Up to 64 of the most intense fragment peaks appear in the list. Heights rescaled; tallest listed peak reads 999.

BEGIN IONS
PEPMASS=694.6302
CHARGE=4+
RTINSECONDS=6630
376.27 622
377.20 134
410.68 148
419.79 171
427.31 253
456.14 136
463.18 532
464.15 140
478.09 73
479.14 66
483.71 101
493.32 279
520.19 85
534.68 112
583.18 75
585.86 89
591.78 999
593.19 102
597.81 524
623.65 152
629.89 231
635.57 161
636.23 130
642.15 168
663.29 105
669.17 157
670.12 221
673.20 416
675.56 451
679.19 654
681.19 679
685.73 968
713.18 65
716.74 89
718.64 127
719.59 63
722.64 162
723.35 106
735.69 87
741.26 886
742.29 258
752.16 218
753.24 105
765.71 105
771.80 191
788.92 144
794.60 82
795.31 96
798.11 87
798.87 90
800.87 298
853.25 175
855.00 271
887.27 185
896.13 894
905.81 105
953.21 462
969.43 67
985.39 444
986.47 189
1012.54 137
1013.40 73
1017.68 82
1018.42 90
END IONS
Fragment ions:
| m/z | ion |
|---|---|
| 376.27 | y1 +K[TMT6plex] |
| 463.18 | y2 +S |
| 752.16 | y4 +C[Carbamidomethyl]E |
| 853.25 | y5 +T |
| 483.71 | y6 2+ +L |
| 718.64 | y11 2+ |
| 896.13 | y14 2+ +PQE |
| 969.43 | y15 2+ +F |
| 456.14 | b2 +[TMT6plex]-II |
| 741.26 | b5 +PST |
| 985.39 | b7 +PF |
| 670.12 | b10 2+ +PQE |
| 855.00 | b14 2+ |
| 905.81 | b15 2+ +T |
| 1012.54 | b17 2+ +LT |
| 377.20 | y1 13C |
| 464.15 | y2 13C |
| 742.29 | b5 13C |
| 753.24 | y4 13C |
| 986.47 | b7 13C |
Best hit: [TMT6plex]-IIPSTPFPQEGQALTLTC[Carbamidomethyl]ESK[TMT6plex]
Probability correct: 0.99
Mods: a TMT 6/10/11-plex tag on the N-terminus, carbamidomethylation on C18 and a TMT 6/10/11-plex tag on K21
Precursor error: -0.5 ppm
Protein's organism: Mus musculus
Neutral mass: 2774.492 Da
Residues whose order the peaks leave open: I1-I2, P3-T5, P8-E10, G11-L14, C18-E19

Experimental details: Sample origin: Mus musculus. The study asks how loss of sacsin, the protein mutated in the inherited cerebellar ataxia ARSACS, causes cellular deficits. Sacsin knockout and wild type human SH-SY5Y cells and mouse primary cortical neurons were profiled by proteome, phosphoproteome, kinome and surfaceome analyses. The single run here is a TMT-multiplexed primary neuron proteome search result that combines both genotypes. Digest: trypsin. The spectra were recorded with CID fragmentation. Fragments were measured at unit resolution, so match them within 0.5 m/z.